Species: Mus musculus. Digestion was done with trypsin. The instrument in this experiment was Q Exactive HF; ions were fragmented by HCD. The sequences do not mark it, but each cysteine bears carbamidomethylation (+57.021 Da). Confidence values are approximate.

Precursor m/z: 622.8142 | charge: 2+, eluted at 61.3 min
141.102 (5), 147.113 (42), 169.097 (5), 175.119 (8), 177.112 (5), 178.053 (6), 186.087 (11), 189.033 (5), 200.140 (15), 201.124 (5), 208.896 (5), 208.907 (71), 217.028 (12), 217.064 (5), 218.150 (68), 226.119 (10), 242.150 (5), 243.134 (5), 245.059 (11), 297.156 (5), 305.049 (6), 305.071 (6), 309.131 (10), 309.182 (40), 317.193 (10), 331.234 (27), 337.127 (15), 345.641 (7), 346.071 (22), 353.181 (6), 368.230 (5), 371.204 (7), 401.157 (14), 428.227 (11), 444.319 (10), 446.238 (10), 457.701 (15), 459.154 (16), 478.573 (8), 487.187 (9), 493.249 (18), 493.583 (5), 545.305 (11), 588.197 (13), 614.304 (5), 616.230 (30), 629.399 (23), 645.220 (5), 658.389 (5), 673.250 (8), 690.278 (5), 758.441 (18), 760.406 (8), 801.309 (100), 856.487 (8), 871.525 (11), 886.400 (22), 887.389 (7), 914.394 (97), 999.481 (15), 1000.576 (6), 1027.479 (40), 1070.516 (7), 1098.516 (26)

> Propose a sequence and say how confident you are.
M[Oxidation]D[Dehydrated]ELEGQLLAK
P(correct): 0.90
Lower-ranked matches: none in contention

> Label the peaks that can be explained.
801.309: b_7, 914.394: b_8, 218.150: y_2, 147.113: y_1, 1027.479: b_9, 616.230: b_5, 331.234: y_3, 1098.516: b_10, 629.399: y_6, 886.400: a_8, 758.441: y_7, 999.481: a_9, 200.140: y_2-18, 186.087: int GQ, 245.059: b_2, 871.525: y_8, 444.319: y_4, 487.187: b_4, 673.250: b_6, 1070.516: a_10, 1000.576: y_9, 242.150: int QL, 201.124: y_2-17, 217.064: a_2, 614.304: precursor-17^2, 243.134: int EL